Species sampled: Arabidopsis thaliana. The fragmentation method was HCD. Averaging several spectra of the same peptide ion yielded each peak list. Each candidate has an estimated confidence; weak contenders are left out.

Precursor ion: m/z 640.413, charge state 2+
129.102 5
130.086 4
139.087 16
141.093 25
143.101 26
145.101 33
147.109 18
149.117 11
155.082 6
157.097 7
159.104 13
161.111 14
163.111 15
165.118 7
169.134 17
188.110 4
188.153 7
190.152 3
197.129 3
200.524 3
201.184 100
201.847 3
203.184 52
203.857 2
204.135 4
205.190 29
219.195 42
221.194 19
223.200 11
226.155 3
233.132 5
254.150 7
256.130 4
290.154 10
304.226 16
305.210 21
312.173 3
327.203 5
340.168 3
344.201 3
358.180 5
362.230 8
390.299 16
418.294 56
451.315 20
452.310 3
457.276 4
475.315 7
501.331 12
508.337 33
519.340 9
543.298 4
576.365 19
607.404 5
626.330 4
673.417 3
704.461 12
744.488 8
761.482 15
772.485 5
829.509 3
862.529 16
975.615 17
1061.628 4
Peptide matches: {"(itraq8)-LTGPVGK(itraq8)": "toss-up, 50%", "(itraq8)-ITGPVGK(itraq8)": "toss-up, 50%"}
Peak labels (first sequence):
| m/z | ion |
|---|---|
| 254.150 | GPV internal |
| 256.130 | TGP internal |
| 305.210 | cleaved tag |
| 390.299 | a1+ |
| 418.294 | b1+ |
| 451.315 | y1+ |
| 501.331 | b2-H2O+ |
| 508.337 | y2+ |
| 519.340 | b2+ |
| 576.365 | b3+ |
| 607.404 | y3+ |
| 673.417 | b4+ |
| 704.461 | y4+ |
| 744.488 | a5+ |
| 761.482 | y5+ |
| 772.485 | b5+ |
| 829.509 | b6+ |
| 862.529 | y6+ |